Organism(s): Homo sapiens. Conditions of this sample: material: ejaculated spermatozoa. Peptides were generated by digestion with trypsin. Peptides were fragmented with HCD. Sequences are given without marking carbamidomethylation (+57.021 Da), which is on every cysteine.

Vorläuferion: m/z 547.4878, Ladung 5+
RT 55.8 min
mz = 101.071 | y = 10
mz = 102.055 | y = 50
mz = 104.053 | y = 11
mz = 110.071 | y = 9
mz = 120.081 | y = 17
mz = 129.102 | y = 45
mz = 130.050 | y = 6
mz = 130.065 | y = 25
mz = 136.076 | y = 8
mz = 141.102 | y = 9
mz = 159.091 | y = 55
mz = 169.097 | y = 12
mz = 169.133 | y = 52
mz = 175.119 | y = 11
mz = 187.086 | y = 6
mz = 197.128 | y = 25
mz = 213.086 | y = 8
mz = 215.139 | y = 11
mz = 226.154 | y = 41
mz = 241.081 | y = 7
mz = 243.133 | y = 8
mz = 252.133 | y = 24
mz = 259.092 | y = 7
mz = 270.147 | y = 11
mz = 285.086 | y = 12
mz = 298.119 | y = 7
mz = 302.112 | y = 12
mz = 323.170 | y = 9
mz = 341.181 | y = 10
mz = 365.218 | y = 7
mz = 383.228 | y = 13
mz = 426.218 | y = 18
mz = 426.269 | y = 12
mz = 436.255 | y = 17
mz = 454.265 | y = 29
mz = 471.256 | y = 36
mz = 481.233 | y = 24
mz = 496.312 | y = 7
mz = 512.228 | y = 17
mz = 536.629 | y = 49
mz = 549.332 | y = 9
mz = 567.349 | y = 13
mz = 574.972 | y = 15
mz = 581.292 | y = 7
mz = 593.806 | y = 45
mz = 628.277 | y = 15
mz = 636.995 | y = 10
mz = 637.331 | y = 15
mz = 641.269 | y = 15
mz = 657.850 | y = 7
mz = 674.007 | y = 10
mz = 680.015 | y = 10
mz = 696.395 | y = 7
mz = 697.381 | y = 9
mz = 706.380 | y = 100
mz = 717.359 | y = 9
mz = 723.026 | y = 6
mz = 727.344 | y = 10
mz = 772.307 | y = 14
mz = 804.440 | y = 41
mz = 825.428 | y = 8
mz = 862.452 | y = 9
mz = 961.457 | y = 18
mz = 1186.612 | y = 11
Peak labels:
mz,ion
175.119,y1+ +R
426.218,y3+ +HN
628.277,y5+ +SD
727.344,y6+ +V
961.457,y8+ +PH
481.233,y8++
1186.612,y10+ +PK
593.806,y10++
657.850,y11++ +K
706.380,y12++ +P
471.256,y12+++
804.440,y14++ +PV
536.629,y14+++
574.972,y15+++ +D
636.995,y16+++ +W
680.015,y17+++ +E
723.026,y18+++ +E
169.097,b2+ +AP
341.181,b4+ +AT
454.265,b5+ +L
567.349,b6+ +L
696.395,b7+ +E
825.428,b8+ +E
697.381,y12-H2O++
323.170,b4-H2O+
436.255,b5-H2O+
141.102,a2+
426.269,a5+
169.133,internal PV-CO
197.128,internal PV
213.086,internal DP
215.139,internal TL
226.154,internal PK
241.081,internal EE-H2O
243.133,internal LE
259.092,internal EE
302.112,internal WD
383.228,internal PATL
496.312,internal PATLL
102.055,Imm-E
110.071,Imm-H
159.091,Imm-W
637.331,y16+++ isotope
Match: APATLLEEWDPVPKPKPHVSDHNR, almost certain, 99%
Calculated mass: 2732.4034 Da | Bonds covered: 16 of 23 | Protein: Sperm microtubule associated protein 2 (SPMAP2, Q9P2T0) | Organism: Homo sapiens | Order taken from the database: A1-P2, A3-T4, P11-V12, P15-K16, P17-H18, S20-D21, H22-N23